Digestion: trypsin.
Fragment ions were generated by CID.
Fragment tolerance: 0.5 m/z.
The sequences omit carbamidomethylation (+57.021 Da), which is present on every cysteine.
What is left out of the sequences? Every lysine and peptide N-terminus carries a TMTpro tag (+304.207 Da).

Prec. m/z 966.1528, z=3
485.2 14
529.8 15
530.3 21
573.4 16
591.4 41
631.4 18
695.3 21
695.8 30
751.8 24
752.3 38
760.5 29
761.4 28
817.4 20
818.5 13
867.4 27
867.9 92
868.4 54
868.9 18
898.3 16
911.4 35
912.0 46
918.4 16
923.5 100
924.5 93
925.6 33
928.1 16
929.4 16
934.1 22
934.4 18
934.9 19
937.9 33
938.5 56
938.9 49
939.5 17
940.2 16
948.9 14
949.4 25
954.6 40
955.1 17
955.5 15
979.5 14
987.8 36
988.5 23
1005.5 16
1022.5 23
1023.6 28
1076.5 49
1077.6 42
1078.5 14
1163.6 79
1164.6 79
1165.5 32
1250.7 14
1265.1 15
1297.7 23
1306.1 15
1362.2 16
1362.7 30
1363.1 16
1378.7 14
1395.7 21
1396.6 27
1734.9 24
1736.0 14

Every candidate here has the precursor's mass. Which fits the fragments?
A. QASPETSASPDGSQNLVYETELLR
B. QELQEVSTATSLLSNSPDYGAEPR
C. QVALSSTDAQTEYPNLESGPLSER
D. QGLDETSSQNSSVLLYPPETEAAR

Option: A; peptide: QASPETSASPDGSQNLVYETELLR.

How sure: confident, 99%
Marked peaks: y4+ (530.3), b3+ (591.4), y5+ (631.4), y6+ (760.5), b5+ (817.4), b5+ isotope (818.5), y15++ (867.9), y16++ (911.4), b6+ (918.4), y7+ (923.5), b16++ (938.5), b17++ (987.8), b7-NH3+ (988.5), b7+ (1005.5), y8+ (1022.5), b8+ (1076.5), b8+ isotope (1077.6), b9+ (1163.6)